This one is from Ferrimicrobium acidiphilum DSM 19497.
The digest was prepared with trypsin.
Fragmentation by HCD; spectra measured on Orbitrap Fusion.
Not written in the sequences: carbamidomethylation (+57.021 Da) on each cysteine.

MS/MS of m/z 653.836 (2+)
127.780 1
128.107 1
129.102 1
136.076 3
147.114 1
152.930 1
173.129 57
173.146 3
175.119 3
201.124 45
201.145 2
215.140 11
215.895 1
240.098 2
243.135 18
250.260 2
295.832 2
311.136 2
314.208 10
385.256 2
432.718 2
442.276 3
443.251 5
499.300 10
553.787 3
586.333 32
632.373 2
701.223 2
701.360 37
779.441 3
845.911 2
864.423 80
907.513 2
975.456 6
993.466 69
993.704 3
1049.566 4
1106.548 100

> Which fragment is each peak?
mz,ion
175.119,y1
385.256,y3
442.276,y4
499.300,y5
586.333,y6
701.360,y7
864.423,y8
432.718,y8²⁺
993.466,y9
1106.548,y10
201.124,b2
314.208,b3
443.251,b4
975.456,y9-H2O
173.129,a2
215.140,int(LE-CO)
243.135,int(LE)
136.076,imm. Y

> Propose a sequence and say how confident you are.
TVLEYDSGGPLR, probability 0.99

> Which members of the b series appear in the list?
b2, b3 and b4.

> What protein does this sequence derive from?
Uncharacterized protein (FEAC_24950, A0A0D8FU75), residues 95 to 106.

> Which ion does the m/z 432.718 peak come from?
That's y8²⁺ at m/z 432.718, in other words the last 8 residues (YDSGGPLR), charge 2+.